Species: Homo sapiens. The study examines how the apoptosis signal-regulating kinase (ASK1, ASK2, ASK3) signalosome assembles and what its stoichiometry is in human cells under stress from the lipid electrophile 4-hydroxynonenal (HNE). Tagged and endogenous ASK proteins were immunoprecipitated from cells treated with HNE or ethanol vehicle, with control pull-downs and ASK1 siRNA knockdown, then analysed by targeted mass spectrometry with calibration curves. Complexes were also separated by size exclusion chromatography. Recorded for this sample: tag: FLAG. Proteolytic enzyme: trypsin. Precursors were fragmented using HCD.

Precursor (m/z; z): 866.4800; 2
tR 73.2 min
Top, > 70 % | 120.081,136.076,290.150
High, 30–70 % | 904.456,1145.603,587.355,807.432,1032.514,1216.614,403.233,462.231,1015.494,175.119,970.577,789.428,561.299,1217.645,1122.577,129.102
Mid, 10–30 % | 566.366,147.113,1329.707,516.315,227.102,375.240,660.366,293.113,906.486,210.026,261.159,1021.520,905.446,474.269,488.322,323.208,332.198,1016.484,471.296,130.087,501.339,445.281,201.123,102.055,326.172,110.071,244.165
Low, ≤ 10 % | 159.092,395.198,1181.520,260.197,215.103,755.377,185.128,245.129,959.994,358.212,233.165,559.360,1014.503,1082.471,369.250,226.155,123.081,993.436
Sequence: AAFLLALQN(deam)GC(cam)AGALLK (prob. 99%)
Modifications: deamidation on N9 and carbamidomethylation on C11
Chemical formula: C78H130N20O22S
Calculated mass: 1730.9389 Da
Precursor error: +3.8 ppm
Share of listed intensity explained: 49%
Bond coverage: 10 of 16
Organism: Homo sapiens
Peak identities: 120.081 = imm F, 129.102 = y1-H2O, 130.087 = y1-NH3, 147.113 = y1, 185.128 = internal-LA, 233.165 = internal-FL-CO, 260.197 = y2, 261.159 = internal-FL, 290.150 = b3, 332.198 = internal-AFL, 375.240 = a4, 403.233 = b4, 445.281 = internal-AFLL, 488.322 = a5, 501.339 = y5, 516.315 = b5, 559.360 = a6, 587.355 = b6, 789.428 = y8, 904.456 = y9, 1015.494 = y10-NH3, 1032.514 = y10, 1145.603 = y11, 1329.707 = y13